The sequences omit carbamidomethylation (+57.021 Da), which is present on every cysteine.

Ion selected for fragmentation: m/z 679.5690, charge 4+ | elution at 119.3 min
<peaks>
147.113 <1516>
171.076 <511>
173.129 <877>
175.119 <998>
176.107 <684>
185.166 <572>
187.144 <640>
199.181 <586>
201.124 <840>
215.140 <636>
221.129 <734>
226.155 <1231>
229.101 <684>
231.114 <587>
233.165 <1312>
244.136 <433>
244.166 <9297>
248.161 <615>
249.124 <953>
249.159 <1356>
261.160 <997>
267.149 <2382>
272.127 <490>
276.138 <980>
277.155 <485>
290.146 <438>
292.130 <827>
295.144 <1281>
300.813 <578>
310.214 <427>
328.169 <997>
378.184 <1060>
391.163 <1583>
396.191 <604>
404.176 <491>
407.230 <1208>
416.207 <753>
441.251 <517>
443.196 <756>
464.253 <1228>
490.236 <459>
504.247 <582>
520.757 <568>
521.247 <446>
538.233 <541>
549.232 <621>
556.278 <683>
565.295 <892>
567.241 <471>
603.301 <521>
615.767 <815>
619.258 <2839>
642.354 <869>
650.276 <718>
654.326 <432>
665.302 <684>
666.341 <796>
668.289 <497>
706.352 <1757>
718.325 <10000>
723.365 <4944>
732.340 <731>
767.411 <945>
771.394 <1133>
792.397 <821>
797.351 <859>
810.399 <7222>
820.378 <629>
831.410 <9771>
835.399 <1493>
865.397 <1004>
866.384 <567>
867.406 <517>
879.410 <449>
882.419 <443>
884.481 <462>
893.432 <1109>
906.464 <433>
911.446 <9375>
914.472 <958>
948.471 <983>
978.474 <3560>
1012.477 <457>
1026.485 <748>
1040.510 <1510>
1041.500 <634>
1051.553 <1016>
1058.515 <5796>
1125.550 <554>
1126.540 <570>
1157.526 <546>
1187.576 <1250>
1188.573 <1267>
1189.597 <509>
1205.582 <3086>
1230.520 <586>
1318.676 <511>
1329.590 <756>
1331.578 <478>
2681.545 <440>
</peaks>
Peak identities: 175.12 is y1, 615.77 is b10^2+, 642.35 is y6-CH4SO, 665.30 is b11^2+, 706.35 is y6, 771.39 is y7-CH4SO, 820.38 is b13^2+, 835.40 is y7, 884.48 is y8-CH4SO, 948.47 is y8, 1058.52 is y9-H2O, 1230.52 is b10, 1329.59 is b11
Likeliest peptide: KDYHIEEGEEVFYQLEGDM(+15.99)VLR
Probability correct: 90%
Molecular formula: C120H179N29O41S | Mass error: -2.4 ppm | Matched intensity: 12% | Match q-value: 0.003 | Protein's organism: Rattus norvegicus | Order not shown by the fragments: K1-E10, F12-Y13, G17-L21
Probable co-eluting peptide: M(+15.99)KDPMVIFFTSGTTGYPK/3 at m/z 679.33, with 147.11 is y1, 244.17 is y2, 276.14 is b2, 391.16 is b3, 407.23 is y3, 464.25 is y4, 565.30 is y5, 619.26 is b5, 666.34 is y6, 718.33 is b6, 723.37 is y7, 810.40 is y8, 831.41 is b7, 911.45 is y9, 978.47 is b8, 1125.55 is b9, 1205.58 is y11

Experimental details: Sample from Rattus norvegicus. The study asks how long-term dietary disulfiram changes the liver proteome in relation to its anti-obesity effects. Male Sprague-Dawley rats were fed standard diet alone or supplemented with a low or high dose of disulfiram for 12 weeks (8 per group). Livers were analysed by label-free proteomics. Experimental condition: strain: Sprague-Dawley; material: liver; treatment: disulfiram; dose: 100 mg/kg body weight; medium: standard diet; time: 12 weeks. The protease used was trypsin. Tandem mass spectra were obtained on Q Exactive by means of HCD fragmentation.